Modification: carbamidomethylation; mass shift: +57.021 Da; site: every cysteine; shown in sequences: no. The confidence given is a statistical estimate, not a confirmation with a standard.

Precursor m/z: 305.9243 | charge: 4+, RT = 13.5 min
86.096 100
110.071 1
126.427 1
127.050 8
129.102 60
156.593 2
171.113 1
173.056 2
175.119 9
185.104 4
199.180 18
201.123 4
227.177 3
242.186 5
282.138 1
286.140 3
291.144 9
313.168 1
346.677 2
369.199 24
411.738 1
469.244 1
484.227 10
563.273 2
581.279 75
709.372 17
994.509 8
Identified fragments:
175.119: y1
156.593: y2++
369.199: y3
185.104: y3++
484.227: y4
581.279: y5
291.144: y5++
709.372: y6
411.738: y7++
469.244: y8++
313.168: y8+++
994.509: y9
227.177: b2
563.273: y5-H2O
282.138: y5-H2O++
346.677: y6-NH3++
199.180: a2
171.113: IG internal
173.056: GD internal
242.186: IK internal
286.140: IGD internal
86.096: L/I immonium
110.071: H immonium
Best match: LIGDIKPDGHR
How sure: very strong, 99%
Lower-ranked matches: -
PTMs: none
Mass error: +0.6 ppm
Protein's organism: Sordaria macrospora
Observed mass: 1219.668 Da

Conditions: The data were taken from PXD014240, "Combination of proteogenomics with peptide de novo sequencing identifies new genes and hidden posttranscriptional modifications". Sample: Sordaria macrospora. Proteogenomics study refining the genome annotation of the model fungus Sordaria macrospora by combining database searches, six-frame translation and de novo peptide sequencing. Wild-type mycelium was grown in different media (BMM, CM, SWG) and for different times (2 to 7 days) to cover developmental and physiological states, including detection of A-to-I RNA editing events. Recorded for this sample: strain: R19027 (wild type); genotype: wild type; genome: PRJNA391581; material: mycelium; time: 7 days; medium: BMM liquid medium; method: trypsin digestion, pH 8. Digested with trypsin.